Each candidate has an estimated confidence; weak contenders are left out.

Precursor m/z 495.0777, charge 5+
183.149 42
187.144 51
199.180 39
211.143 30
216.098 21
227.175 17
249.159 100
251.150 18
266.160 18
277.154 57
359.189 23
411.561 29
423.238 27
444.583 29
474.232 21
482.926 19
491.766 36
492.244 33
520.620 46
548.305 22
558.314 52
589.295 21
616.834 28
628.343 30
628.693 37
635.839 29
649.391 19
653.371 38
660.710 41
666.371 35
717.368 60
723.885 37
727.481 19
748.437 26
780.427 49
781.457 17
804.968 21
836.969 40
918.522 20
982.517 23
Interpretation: YISQPPLLLDVHIHKPM[Oxidation]LNAR (almost certain, 99%)
Mass error: +0.1 ppm | Protein's organism: Mus musculus | Residues whose order the peaks leave open: Y1-I2, S3-Q4, P6-L7, P16-R21
Fragment matches:
183.149 42 int PL-CO
187.144 51 unassigned
199.180 39 int LL-CO
211.143 30 int PL
216.098 21 int SQ
227.175 17 int LL
249.159 100 a2
251.150 18 int HI
266.160 18 int HK
277.154 57 b2
359.189 23 y6++
411.561 29 y10+++
423.238 27 y7++
444.583 29 y11+++
474.232 21 b4-H2O
482.926 19 y12+++
491.766 36 y8++
492.244 33 b4
520.620 46 y13+++
548.305 22 y9++
558.314 52 y14+++
589.295 21 b5
616.834 28 y10++
628.343 30 unassigned
628.693 37 unassigned
635.839 29 unassigned
649.391 19 int PPLLLD
653.371 38 y6-CH4SO
660.710 41 y17+++
666.371 35 y11++
717.368 60 y6
723.885 37 y12++
727.481 19 unassigned
748.437 26 unassigned
780.427 49 y13++
781.457 17 unassigned
804.968 21 y14-CH4SO++
836.969 40 y14++
918.522 20 y8-CH4SO
982.517 23 y8

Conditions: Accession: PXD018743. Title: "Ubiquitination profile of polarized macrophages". The origin of the sample is Mus musculus. Conditions of this sample: material: macrophages; treatment: interleukin-4; extract: K-ε-GG ubiquitin remnant peptide enrichment. Protease used: trypsin. Setup: Q Exactive, HCD.